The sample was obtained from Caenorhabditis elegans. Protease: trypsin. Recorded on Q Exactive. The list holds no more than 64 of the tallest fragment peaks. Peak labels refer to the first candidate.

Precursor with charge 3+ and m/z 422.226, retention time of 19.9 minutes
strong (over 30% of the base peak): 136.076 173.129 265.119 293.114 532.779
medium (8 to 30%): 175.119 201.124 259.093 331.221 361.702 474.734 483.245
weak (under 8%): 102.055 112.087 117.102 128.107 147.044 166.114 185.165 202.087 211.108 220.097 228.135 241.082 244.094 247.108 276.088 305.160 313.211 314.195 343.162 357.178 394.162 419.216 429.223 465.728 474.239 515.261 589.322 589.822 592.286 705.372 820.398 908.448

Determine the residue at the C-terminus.
That is arginine (R).

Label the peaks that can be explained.
| m/z | ion |
|---|---|
| 175.119 | y1 |
| 331.221 | y2 |
| 166.114 | y2^2+ |
| 305.160 | y4^2+ |
| 361.702 | y5^2+ |
| 419.216 | y6^2+ |
| 483.245 | y7^2+ |
| 532.779 | y8^2+ |
| 589.322 | y9^2+ |
| 201.124 | b2 |
| 313.211 | y2-H2O |
| 314.195 | y2-NH3 |
| 429.223 | y3-NH3 |
| 592.286 | y4-NH3 |
| 705.372 | y5-NH3 |
| 820.398 | y6-NH3 |
| 474.239 | y7-H2O^2+ |
| 474.734 | y7-NH3^2+ |
| 173.129 | a2 |
| 228.135 | int(VQ) |
| 244.094 | int(QD) |
| 343.162 | int(VQD) |
| 357.178 | int(QDI) |
| 112.087 | R-NH3 immonium |
| 136.076 | Y immonium |
| 589.822 | y9^2+ 13C |

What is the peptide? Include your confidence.
1. SLVQDIYDRR (0.99)